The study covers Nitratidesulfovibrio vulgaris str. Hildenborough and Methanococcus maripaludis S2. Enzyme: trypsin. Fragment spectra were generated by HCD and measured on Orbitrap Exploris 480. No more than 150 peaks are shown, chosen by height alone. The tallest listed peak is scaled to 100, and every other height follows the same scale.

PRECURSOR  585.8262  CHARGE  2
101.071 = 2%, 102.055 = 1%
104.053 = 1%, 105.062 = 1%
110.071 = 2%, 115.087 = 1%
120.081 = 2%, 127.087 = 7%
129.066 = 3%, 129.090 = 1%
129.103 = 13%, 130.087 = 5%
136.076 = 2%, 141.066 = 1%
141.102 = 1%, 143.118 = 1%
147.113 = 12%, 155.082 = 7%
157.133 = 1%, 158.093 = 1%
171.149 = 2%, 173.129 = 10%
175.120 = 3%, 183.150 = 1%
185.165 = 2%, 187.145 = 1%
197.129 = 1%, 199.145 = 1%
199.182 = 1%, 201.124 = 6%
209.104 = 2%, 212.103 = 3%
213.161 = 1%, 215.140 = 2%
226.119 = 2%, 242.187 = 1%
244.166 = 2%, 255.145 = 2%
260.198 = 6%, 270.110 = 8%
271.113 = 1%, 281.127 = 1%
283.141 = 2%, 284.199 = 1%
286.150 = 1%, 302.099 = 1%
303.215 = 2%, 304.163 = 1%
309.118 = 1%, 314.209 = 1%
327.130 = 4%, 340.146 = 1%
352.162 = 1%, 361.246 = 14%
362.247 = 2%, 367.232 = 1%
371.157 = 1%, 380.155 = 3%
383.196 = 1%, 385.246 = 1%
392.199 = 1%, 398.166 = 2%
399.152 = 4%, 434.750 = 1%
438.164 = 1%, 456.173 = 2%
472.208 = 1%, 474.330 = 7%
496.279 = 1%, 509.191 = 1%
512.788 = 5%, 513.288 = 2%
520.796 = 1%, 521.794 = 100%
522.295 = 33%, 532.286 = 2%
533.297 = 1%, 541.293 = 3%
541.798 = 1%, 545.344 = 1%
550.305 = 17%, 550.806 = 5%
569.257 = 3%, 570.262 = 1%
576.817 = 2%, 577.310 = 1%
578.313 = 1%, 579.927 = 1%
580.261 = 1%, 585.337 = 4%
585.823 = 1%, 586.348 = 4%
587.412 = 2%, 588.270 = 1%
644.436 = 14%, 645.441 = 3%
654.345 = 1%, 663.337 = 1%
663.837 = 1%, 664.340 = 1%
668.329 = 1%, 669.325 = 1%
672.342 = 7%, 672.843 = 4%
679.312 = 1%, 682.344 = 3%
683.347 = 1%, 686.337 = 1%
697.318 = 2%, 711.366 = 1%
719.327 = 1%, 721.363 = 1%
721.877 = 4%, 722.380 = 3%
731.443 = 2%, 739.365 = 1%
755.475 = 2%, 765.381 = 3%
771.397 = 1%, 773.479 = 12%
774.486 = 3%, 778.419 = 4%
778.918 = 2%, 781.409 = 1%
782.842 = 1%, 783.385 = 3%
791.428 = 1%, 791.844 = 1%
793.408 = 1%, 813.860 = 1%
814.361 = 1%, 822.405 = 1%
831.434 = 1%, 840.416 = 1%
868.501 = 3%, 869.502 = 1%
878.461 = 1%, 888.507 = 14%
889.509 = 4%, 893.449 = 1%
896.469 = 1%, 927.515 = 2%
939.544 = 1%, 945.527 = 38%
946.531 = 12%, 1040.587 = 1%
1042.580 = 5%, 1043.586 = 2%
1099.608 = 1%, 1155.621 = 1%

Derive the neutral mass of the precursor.
The m/z less the proton mass (1.00728), all multiplied by 2, is 1169.638 Da.

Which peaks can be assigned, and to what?
y_10 2+ = 521.794; y_9 = 945.527; y_10 2+ isotope = 522.295; y_11 2+ = 550.305; y_6 = 644.436; y_3 = 361.246; y_8 = 888.507; y_1-H2O = 129.103; y_7 = 773.479; y_9 isotope = 946.531; y_1 = 147.113; internal PGD = 270.110; internal GP = 155.082; internal GP-CO = 127.087; y_4 = 474.330; y_2 = 260.198; y_10 = 1042.580; y_1-NH3 = 130.087; y_10-H2O 2+ = 512.788; y_11 2+ isotope = 550.806; internal GPGD = 327.130; internal PGDE = 399.152; y_8 isotope = 889.509; internal PGDEGL = 569.257; y_6 isotope = 645.441; b_2 = 129.066; y_7 isotope = 774.486; internal GPG = 212.103; b_5-H2O = 380.155; a_2 = 101.071; b_5 = 398.166; p-H2O 2+ = 576.817; y_7-H2O = 755.475; b_4 = 283.141; y_10 isotope = 1043.586; internal PGDEG = 456.173; a_4 = 255.145; internal IT = 215.140; y_10-H2O 2+ isotope = 513.288; y_9-H2O = 927.515; b_3 = 226.119; y_3 isotope = 362.247; b_8 = 697.318; p 2+ = 585.823; Imm-E = 102.055; internal IT-CO = 187.145; y_11 = 1099.608; p-NH3 2+ = 577.310; internal PGDEGL isotope = 570.262; y_2-H2O = 242.187; internal GLIT = 385.246; a_8 = 669.325; y_6-NH3 2+ = 314.209; internal IT-H2O = 197.129; b_8-H2O = 679.312; internal GLI = 284.199; internal GDE = 302.099; internal PGD isotope = 271.113

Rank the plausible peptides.
* AGPGDEGLITLK (confident)

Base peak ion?
The signal at m/z 521.794 corresponds to y_10 2+, namely the last 10 residues (PGDEGLITLK), charge 2+.

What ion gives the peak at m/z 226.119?
The signal at m/z 226.119 corresponds to b_3, namely the first 3 residues (AGP), charge 1+.

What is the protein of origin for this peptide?
uroporphyrinogen-III C-methyltransferase (cobA, Q6LYM4, Methanococcus maripaludis), residues 8 to 19.

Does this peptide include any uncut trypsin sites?
It has none.